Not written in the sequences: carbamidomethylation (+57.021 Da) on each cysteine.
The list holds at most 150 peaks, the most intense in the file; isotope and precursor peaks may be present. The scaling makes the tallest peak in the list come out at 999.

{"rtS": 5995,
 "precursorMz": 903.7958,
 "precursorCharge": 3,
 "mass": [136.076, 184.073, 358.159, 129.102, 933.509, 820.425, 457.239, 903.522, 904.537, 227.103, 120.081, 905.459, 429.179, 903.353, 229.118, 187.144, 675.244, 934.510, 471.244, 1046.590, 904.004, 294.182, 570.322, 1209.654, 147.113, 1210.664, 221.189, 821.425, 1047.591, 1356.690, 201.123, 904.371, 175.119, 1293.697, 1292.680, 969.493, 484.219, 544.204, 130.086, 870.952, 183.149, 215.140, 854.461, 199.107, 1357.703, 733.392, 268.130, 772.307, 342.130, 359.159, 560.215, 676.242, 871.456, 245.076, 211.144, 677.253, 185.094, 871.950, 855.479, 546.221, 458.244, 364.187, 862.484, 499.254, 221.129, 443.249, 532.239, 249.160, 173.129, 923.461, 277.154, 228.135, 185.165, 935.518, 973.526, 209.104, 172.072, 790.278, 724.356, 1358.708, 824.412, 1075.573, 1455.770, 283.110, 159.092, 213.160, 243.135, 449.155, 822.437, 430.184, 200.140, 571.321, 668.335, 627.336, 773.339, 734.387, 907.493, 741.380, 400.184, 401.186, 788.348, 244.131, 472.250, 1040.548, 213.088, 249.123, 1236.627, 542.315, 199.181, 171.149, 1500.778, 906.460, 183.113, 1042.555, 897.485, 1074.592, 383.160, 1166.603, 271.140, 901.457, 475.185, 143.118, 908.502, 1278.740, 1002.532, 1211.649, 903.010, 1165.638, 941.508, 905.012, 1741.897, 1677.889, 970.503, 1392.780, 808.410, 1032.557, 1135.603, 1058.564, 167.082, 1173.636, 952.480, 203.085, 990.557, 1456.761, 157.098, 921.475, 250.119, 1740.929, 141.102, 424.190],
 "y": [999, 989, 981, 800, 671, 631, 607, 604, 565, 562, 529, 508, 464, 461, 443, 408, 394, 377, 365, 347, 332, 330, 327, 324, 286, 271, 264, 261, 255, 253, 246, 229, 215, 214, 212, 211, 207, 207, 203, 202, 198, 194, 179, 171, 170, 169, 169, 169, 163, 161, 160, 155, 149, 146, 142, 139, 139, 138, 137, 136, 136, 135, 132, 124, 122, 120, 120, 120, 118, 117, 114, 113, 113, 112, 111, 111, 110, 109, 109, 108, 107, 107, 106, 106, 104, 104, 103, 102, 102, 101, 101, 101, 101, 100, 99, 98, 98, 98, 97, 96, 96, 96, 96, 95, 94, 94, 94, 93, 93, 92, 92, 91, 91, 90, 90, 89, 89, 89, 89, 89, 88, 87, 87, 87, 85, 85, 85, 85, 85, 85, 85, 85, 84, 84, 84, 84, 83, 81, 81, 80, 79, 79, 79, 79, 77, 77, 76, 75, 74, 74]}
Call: IDELVGNLDPSTVM(ox)YLISYIYFK
Match confidence: 0.99
Elemental formula: C127H193N25O38S | Calculated mass: 2708.3659 Da | Share of listed intensity explained: 48% | Backbone bonds with an ion: 18 of 22 | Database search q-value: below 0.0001 | Source protein: Thyroxine-binding globulin (LOC127375470, A0A8P4KNY5) | Taxon: Dicentrarchus labrax | Order taken from the database: I1-D2, P10-T12, Y19-I20
Identified fragments: 136.08 (immonium Y), 358.16 (b3), 129.10 (y1-H2O), 933.51 (y7), 820.43 (y6), 457.24 (y3), 120.08 (immonium F), 229.12 (b2), 934.51 (y7 13C), 471.24 (b4), 1046.59 (y8), 294.18 (y2), 570.32 (b5), 1209.65 (y9), 147.11 (y1), 1210.66 (y9 13C), 821.43 (y6 13C), 1047.59 (y8 13C), 1356.69 (y10), 201.12 (a2), 969.49 (b9), 130.09 (y1-NH3), 870.95 (y14++), 215.14 (EL-CO internal), 854.46 (b8), 1357.70 (y10 13C), 733.39 (y5), 359.16 (b3 13C), 871.46 (y14++ 13C), 245.08 (DE internal), 458.24 (y3 13C), 364.19 (ISY internal), 443.25 (a4), 277.15 (y2-NH3), 228.14 (NL internal), 185.17 (LV-CO internal), 935.52 (y7 13C2), 172.07 (GN internal), 724.36 (b7-NH3), 1358.71 (y10 13C2), 1455.77 (y11), 213.16 (LV internal), 243.14 (EL internal), 200.14 (NL-CO internal), 571.32 (b5 13C), 627.34 (b6), 741.38 (b7), 400.18 (GNLD internal), 472.25 (b4 13C), 213.09 (DP internal), 1236.63 (b12-H2O), 542.32 (a5), 271.14 (VGN internal), 970.50 (b9 13C), 1456.76 (y11 13C), 157.10 (VG internal), 424.19 (M(ox)YL internal)

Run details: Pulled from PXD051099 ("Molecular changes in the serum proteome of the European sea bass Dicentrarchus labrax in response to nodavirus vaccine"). Taxonomy: Dicentrarchus labrax. Sample details: material: blood serum. Digestion of the proteins employed trypsin. Instrument for these spectra: Orbitrap Exploris 480.